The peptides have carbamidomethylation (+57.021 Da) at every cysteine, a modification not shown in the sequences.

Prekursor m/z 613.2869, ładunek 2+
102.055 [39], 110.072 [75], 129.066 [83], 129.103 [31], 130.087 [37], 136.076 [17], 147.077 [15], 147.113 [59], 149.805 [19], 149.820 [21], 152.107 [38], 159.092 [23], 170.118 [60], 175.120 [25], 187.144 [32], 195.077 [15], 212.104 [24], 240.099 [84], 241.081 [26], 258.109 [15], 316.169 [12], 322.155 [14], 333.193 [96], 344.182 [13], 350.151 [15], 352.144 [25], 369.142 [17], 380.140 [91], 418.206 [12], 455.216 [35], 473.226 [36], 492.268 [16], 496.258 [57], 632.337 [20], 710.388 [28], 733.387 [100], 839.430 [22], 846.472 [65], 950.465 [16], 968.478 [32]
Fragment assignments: 147.113 y1; 333.193 y2; 496.258 y3; 710.388 y4; 839.430 y5; 968.478 y6; 258.109 b2; 129.103 y1-H2O; 130.087 y1-NH3; 316.169 y2-NH3; 950.465 y6-H2O; 240.099 b2-H2O; 241.081 b2-NH3; 369.142 b3-H2O; 102.055 a1; 455.216 int(EEK(+86.04)-H2O); 473.226 int(EEK(+86.04)); 136.076 imm. Y; 159.092 imm. W
Plausible peptides:
1. EQEEK(+86.04)YWK (prob. 90%)
Elemental formula: C56H80N12O19; Monoisotopic mass: 1224.5663 Da; Precursor error: -5.7 ppm; Matched intensity: 47%; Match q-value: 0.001; Protein's organism: Mus musculus; Order not fixed by the main ion series: E1-Q2

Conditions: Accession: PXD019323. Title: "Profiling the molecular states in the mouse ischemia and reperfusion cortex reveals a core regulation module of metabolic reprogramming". Species sampled: Mus musculus. Proteins were digested with trypsin. Tandem mass spectra were obtained on Q Exactive Plus by means of HCD fragmentation.